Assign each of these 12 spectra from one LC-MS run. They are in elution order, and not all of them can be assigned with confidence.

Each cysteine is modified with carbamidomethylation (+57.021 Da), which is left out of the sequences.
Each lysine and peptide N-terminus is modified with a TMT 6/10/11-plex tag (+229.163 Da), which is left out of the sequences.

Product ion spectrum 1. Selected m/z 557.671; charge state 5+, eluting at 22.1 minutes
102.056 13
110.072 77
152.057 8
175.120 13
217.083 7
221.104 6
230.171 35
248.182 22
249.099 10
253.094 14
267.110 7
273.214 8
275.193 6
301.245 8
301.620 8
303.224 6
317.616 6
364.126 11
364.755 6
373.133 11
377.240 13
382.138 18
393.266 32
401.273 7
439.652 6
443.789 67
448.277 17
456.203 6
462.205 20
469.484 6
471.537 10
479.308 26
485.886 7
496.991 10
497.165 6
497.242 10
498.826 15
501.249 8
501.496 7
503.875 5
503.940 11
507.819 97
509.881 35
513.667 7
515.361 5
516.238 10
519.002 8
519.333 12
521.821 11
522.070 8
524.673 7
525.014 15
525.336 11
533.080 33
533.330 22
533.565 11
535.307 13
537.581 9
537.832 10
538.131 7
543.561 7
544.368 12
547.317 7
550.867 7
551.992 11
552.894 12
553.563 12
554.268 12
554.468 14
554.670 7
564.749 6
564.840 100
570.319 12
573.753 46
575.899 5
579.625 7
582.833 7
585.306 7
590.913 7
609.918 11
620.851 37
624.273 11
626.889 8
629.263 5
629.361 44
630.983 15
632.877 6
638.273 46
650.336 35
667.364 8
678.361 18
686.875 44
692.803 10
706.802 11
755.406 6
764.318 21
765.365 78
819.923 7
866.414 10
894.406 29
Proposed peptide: FASDDEHDEHDENGATGPVKR
Assignment confidence: 0.99
PTMs: only the fixed ones
Intensity explained: 69%
Taxon: Homo sapiens
Labelled peaks: 175.120 [y1], 364.755 [y4^2], 393.266 [y5^2], 443.789 [y6^2], 479.308 [y7^2], 507.819 [y8^2], 564.840 [y9^2], 629.361 [y10^2], 686.875 [y11^2], 755.406 [y12^2], 503.940 [y12^3], 819.923 [y13^2], 630.983 [y15^3], 377.240 [b1], 448.277 [b2], 535.307 [b3], 650.336 [b4], 765.365 [b5], 894.406 [b6], 516.238 [b7^2], 573.753 [b8^2], 638.273 [b9^2], 706.802 [b10^2], 471.537 [b10^3], 764.318 [b11^2], 509.881 [b11^3], 552.894 [b12^3], 590.913 [b13^3], 609.918 [b14^3], 620.851 [y10-NH3^2], 678.361 [y11-NH3^2], 564.749 [b8-H2O^2], 629.263 [b9-H2O^2], 866.414 [a6], 554.268 [prec-NH3^5], 249.099 [internal EH-H2O], 253.094 [internal HD], 267.110 [internal EH], 364.126 [internal DEH-H2O], 382.138 [internal DEH], 497.165 [internal DDEH], 102.056 [immonium E], 110.072 [immonium H], 230.171 [whole tag], 554.468 [prec-NH3^5 13C], 554.670 [prec-NH3^5 13C2]

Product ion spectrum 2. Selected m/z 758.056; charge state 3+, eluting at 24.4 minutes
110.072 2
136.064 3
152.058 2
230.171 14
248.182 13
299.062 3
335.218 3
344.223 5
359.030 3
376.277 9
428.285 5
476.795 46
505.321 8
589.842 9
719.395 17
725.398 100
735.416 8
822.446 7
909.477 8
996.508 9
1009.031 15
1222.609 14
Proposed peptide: SRLTPVS(+79.97)PESSSTEEK
Assignment confidence: 0.80
Other possibilities: SRLT(+79.97)PVSPESSSTEEK [0.10]; S(+79.97)RLTPVSPESSSTEEK [0.05]
Taxon: Homo sapiens
Labelled peaks for the first candidate: 376.277 [y1], 505.321 [y2], 735.416 [y4], 822.446 [y5], 909.477 [y6], 996.508 [y7], 1222.609 [y9], 344.223 [b4^2], 335.218 [b4-H2O^2], 476.795 [b7-H3PO4^2], 589.842 [b9-H3PO4^2], 725.398 [prec-H3PO4^3], 230.171 [whole tag]

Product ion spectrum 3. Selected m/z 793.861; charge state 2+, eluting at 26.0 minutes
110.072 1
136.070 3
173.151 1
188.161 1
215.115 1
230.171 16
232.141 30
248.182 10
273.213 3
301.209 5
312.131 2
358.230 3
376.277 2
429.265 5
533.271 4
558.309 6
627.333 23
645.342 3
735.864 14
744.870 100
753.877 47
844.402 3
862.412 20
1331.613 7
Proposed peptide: AGAES(+79.97)PTMSVDGR
Assignment confidence: 0.98
PTMs: phosphorylation on S5
Intensity explained: 70%
Taxon: Homo sapiens
Labelled peaks: 232.141 [y2], 533.271 [y5], 862.412 [y8], 301.209 [b1], 358.230 [b2], 429.265 [b3], 558.309 [b4], 215.115 [y2-NH3], 844.402 [y8-H2O], 627.333 [b5-H3PO4], 273.213 [a1], 744.870 [prec-H3PO4^2], 230.171 [whole tag]

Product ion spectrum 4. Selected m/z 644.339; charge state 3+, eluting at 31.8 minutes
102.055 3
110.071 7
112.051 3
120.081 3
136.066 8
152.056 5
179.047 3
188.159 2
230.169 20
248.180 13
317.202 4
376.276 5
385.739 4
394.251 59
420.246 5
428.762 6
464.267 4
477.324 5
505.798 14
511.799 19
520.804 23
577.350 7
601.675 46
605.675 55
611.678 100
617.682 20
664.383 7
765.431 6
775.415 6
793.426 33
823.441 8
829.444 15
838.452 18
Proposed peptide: SFLSEPSS(+79.97)PGRTK
Assignment confidence: 0.95
PTMs: phosphorylation on S8
Intensity explained: 55%
Taxon: Homo sapiens
Labelled peaks: 376.276 [y1], 477.324 [y2], 394.251 [y5^2], 317.202 [b1], 464.267 [b2], 577.350 [b3], 664.383 [b4], 793.426 [b5], 385.739 [y5-NH3^2], 428.762 [y6-H3PO4^2], 520.804 [y8-H3PO4^2], 775.415 [b5-H2O], 765.431 [a5], 611.678 [prec-H3PO4^3], 102.055 [immonium E], 120.081 [immonium F], 230.169 [whole tag]

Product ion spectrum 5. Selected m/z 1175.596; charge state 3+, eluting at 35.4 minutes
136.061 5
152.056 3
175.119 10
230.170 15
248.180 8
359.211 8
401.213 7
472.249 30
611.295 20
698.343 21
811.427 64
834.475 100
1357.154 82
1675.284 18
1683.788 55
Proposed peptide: EHDVKKEDGTFYEFGEDIPEAPER
Assignment confidence: 0.90
PTMs: only the fixed ones
Intensity explained: 39%
Taxon: Homo sapiens
Labelled peaks: 175.119 [y1], 401.213 [y3], 472.249 [y4], 698.343 [y6], 811.427 [y7], 359.211 [b1], 611.295 [b3], 230.170 [whole tag]

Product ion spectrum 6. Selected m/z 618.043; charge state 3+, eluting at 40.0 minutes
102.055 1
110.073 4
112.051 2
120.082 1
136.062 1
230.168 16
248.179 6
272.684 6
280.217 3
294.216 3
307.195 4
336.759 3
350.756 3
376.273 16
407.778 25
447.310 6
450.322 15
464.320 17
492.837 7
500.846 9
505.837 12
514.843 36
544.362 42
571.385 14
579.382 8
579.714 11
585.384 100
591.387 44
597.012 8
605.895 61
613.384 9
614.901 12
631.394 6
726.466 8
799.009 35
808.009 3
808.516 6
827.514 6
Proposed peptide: KLNLTLS(+79.97)PAK
Assignment confidence: 0.99
PTMs: phosphorylation on S7
Intensity explained: 67%
Taxon: Homo sapiens
Labelled peaks: 376.273 [y1], 447.310 [y2], 544.362 [y3], 272.684 [y3^2], 294.216 [b1^2], 350.756 [b2^2], 407.778 [b3^2], 464.320 [b4^2], 514.843 [b5^2], 571.385 [b6^2], 613.384 [y4-H3PO4], 307.195 [y4-H3PO4^2], 726.466 [y5-H3PO4], 827.514 [y6-H3PO4], 505.837 [b5-H2O^2], 605.895 [b7-H3PO4^2], 585.384 [prec-H3PO4^3], 230.168 [whole tag]

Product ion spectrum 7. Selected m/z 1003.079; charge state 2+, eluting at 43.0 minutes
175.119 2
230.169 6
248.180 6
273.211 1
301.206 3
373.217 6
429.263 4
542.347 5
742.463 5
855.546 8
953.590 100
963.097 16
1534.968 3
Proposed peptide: AAGISLIVPGKS(+79.97)PTR
Assignment confidence: 0.99
PTMs: phosphorylation on S12
Intensity explained: 26%
Taxon: Homo sapiens
Labelled peaks: 175.119 [y1], 373.217 [y3], 301.206 [b1], 429.263 [b3], 542.347 [b4], 742.463 [b6], 855.546 [b7], 1534.968 [b12-H3PO4], 273.211 [a1], 230.169 [whole tag]

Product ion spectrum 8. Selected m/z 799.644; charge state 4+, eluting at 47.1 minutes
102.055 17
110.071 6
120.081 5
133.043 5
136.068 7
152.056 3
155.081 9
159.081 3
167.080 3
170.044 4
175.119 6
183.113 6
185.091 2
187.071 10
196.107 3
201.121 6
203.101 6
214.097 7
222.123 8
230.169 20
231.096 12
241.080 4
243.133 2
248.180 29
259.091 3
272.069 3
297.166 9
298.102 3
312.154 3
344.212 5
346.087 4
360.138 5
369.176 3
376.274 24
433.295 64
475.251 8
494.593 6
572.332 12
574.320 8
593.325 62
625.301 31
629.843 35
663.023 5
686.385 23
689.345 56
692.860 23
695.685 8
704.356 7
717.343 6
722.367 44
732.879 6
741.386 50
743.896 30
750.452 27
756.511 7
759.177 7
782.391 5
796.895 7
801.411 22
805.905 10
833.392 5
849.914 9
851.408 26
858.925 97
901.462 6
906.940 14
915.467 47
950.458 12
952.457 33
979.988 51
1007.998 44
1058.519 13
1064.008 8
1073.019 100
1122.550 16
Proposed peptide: NMVDPKDIDDDLEGEVTEECGK
Assignment confidence: 0.99
PTMs: only the fixed ones
Intensity explained: 70%
Taxon: Homo sapiens
Labelled peaks: 376.274 [y1], 433.295 [y2], 593.325 [y3], 297.166 [y3^2], 722.367 [y4], 851.408 [y5], 952.457 [y6], 344.212 [b1], 475.251 [b2], 574.320 [b3], 689.345 [b4], 572.332 [b6^2], 629.843 [b7^2], 686.385 [b8^2], 743.896 [b9^2], 801.411 [b10^2], 858.925 [b11^2], 915.467 [b12^2], 979.988 [b13^2], 1073.019 [b15^2], 1122.550 [b16^2], 704.356 [y4-H2O], 833.392 [y5-H2O], 849.914 [b11-H2O^2], 1064.008 [b15-H2O^2], 183.113 [internal VT-H2O], 187.071 [internal EG], 201.121 [internal VT], 203.101 [internal TE-CO], 231.096 [internal TE], 241.080 [internal EE-H2O], 243.133 [internal LE], 259.091 [internal EE], 312.154 [internal VDP], 346.087 [internal DDD], 360.138 [internal TEE], 102.055 [immonium E], 133.043 [immonium C(cam)], 230.169 [whole tag]

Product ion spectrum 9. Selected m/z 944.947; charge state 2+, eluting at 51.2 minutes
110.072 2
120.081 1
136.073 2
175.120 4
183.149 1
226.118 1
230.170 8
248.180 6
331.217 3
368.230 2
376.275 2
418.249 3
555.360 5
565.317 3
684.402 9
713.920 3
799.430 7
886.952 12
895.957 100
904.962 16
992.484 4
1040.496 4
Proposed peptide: TSFSVGS(+79.97)DDELGPIR
Assignment confidence: 0.70
Other possibilities: TSFS(+79.97)VGSDDELGPIR [0.30]
Taxon: Homo sapiens
Labelled peaks for the first candidate: 175.120 [y1], 555.360 [y5], 684.402 [y6], 799.430 [y7], 331.217 [b1], 418.249 [b2], 565.317 [b3], 368.230 [y3-NH3], 1040.496 [y10-H3PO4], 992.484 [b8-H3PO4], 895.957 [prec-H3PO4^2], 120.081 [immonium F], 230.170 [whole tag]

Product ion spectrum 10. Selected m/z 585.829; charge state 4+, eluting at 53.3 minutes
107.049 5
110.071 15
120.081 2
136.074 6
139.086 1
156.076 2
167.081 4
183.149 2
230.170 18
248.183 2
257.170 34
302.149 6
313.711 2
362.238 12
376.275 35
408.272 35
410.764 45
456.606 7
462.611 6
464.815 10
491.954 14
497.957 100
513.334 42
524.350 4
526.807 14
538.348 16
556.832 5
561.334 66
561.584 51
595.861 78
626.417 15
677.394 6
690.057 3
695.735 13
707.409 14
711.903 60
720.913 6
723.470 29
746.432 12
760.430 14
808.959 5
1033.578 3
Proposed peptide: LKDLFDYS(+79.97)PPLHK
Assignment confidence: 0.99
PTMs: phosphorylation on S8
Intensity explained: 75%
Taxon: Homo sapiens
Labelled peaks: 376.275 [y1], 513.334 [y2], 257.170 [y2^2], 626.417 [y3], 313.711 [y3^2], 723.470 [y4], 362.238 [y4^2], 410.764 [y5^2], 408.272 [b3^2], 464.815 [b4^2], 538.348 [b5^2], 595.861 [b6^2], 677.394 [b7^2], 526.807 [y7-H3PO4^2], 711.903 [b8-H3PO4^2], 760.430 [b9-H3PO4^2], 808.959 [b10-H3PO4^2], 561.334 [prec-H3PO4^4], 110.071 [immonium H], 120.081 [immonium F], 136.074 [immonium Y], 230.170 [whole tag], 561.584 [prec-H3PO4^4 13C]

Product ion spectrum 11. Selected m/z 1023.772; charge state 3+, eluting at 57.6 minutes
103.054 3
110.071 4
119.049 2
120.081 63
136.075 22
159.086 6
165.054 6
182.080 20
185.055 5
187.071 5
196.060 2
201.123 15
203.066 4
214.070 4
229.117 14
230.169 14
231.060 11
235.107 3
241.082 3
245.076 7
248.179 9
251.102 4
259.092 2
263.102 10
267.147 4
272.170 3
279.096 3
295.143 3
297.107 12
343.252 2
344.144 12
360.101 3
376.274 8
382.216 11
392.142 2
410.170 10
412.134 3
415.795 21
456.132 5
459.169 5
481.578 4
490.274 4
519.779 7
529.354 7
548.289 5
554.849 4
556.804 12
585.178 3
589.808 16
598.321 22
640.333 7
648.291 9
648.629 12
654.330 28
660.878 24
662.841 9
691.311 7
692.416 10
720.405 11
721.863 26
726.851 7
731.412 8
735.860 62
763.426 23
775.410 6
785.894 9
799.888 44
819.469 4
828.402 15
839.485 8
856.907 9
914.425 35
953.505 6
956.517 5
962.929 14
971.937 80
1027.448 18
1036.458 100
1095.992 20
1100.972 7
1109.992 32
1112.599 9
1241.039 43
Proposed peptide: YRVDFQGM(+15.99)EYQGGDDEFFDLDDY
Assignment confidence: 0.90
PTMs: oxidation on M8
Intensity explained: 16%
Taxon: Homo sapiens
Labelled peaks: 182.080 [y1], 297.107 [y2], 412.134 [y3], 763.426 [b4], 382.216 [b4^2], 519.779 [b6^2], 548.289 [b7^2], 279.096 [y2-H2O], 120.081 [immonium F], 136.075 [immonium Y], 230.169 [whole tag]

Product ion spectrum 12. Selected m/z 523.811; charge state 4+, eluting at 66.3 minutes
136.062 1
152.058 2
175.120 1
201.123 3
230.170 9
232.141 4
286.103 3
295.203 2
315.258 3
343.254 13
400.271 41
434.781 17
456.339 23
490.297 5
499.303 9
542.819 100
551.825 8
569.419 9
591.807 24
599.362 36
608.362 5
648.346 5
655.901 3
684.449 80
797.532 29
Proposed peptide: IILDLISES(+79.97)PIKGR
Assignment confidence: 0.99
PTMs: phosphorylation on S9
Intensity explained: 95%
Taxon: Homo sapiens
Labelled peaks: 175.120 [y1], 232.141 [y2], 295.203 [y3^2], 400.271 [y5^2], 591.807 [y8^2], 648.346 [y9^2], 343.254 [b1], 456.339 [b2], 569.419 [b3], 684.449 [b4], 797.532 [b5], 434.781 [y6-H3PO4^2], 499.303 [y7-H3PO4^2], 542.819 [y8-H3PO4^2], 599.362 [y9-H3PO4^2], 655.901 [y10-H3PO4^2], 315.258 [a1], 201.123 [internal IS], 230.170 [whole tag]

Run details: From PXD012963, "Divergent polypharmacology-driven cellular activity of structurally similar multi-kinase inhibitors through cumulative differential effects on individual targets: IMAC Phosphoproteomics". The sample is from Homo sapiens. The study compares two structurally related multi-kinase inhibitors, foretinib and cabozantinib, in lung cancer cells to explain their different anticancer activity. This dataset holds IMAC phosphoproteomics of H1155 cells treated with either drug or DMSO in duplicate, with all six samples combined in one TMT 6-plex pool and split into fractions. The sample: strain: NCI-H1155; material: cells; health: lung cancer cell line; dose: 1 µM; time: 3 h; extract: IMAC phosphopeptide enrichment; tmt channels: DMSO vehicle, foretinib, cabozantinib (duplicates each). Protein digestion was performed with trypsin. What were the spectra measured on? Q Exactive.